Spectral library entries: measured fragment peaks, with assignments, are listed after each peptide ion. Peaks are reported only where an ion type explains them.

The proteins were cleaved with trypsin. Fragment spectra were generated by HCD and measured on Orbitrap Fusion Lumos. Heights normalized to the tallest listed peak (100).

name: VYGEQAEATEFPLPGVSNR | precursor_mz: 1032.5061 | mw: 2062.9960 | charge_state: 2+
m/z (Th)	Relative	Annotation
136.075	7.2	imm Y
175.119	3.6	y1
187.071	2.9	int GE
235.144	13.7	a2
263.138	10.2	b2
315.130	11.2	int GEQ
320.160	7.7	b3
350.135	4.1	int YGE
376.192	18.3	y3
386.167	3.9	int GEQA
449.202	10.4	b4
478.193	9.3	int YGEQ
532.282	3.1	y5
577.259	7.1	b5
612.306	5.6	y6-NH3
629.335	100.0	y6
648.296	7.6	b6
742.418	3.0	y7
777.339	9.0	b7
839.473	97.9	y8
848.379	3.2	b8
986.540	56.4	y9
1115.584	30.4	y10
1216.629	39.8	y11
1287.666	45.3	y12
1399.679	3.0	y13-NH3
1416.707	31.5	y13
1487.751	25.2	y14
1615.798	3.8	y15
1801.871	3.6	y17
$$$$
Assignment confidence: high